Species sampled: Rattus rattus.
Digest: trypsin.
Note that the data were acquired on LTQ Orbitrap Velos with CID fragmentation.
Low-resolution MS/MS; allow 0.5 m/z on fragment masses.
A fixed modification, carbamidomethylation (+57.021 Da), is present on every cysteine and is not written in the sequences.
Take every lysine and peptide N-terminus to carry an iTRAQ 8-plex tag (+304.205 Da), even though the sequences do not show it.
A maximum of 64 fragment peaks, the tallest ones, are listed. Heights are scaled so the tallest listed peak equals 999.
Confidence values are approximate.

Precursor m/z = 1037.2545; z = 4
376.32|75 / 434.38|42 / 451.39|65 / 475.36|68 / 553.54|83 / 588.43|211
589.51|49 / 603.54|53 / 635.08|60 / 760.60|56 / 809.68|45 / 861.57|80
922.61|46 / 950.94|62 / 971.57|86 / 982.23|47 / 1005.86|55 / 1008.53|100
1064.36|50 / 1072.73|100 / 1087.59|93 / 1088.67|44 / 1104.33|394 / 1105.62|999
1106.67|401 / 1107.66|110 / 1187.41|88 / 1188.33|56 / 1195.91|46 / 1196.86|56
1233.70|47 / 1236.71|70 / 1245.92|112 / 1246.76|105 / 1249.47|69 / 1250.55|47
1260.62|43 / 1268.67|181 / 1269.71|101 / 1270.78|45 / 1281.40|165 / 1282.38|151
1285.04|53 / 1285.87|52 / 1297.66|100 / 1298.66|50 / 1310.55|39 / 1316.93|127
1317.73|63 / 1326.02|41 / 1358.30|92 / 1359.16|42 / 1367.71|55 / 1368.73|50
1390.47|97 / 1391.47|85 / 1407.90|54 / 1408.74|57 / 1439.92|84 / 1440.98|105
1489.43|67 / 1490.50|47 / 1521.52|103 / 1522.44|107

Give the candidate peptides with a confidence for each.
AVQGM(+15.99)LDFDYVCSRDEPSVAAM(+15.99)VYPFTGDHK - 0.99

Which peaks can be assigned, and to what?
y1 +K = 451.39 | y2 +H = 588.43 | y5 +TGD = 861.57 | y6 +F = 1008.53 | y7 +P = 1105.62 | y7²⁺ = 553.54 | y8 +Y = 1268.67 | y9 +V = 1367.71 | b1 +A = 376.32 | b2 +V = 475.36 | b3 +Q = 603.54 | b9 = 1297.66 | b16²⁺ = 1104.33 | b19²⁺ +PSV = 1245.92 | b20²⁺ +A = 1281.40 | b21²⁺ +A = 1316.93 | b22²⁺ +M(+15.99) = 1390.47 | b23²⁺ +V = 1439.92 | b24²⁺ +Y = 1521.52 | y1-NH3 = 434.38 | y7-H2O = 1087.59 | b19-H2O²⁺ = 1236.71 | b18-H2O²⁺ or b18-NH3²⁺ = 1187.41 | y2 iso1 = 589.51 | y7 iso1 = 1106.67 | y8 iso1 = 1269.71 | b9 iso1 = 1298.66 | y9 iso1 = 1368.73

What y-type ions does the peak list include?
y1, y2, y5, y6, y7, y8 and y9.

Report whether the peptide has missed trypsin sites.
The sequence shows 1: after R14.

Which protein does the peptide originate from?
ATP-citrate synthase (Acly, P16638, Rattus norvegicus), residues 507 to 537.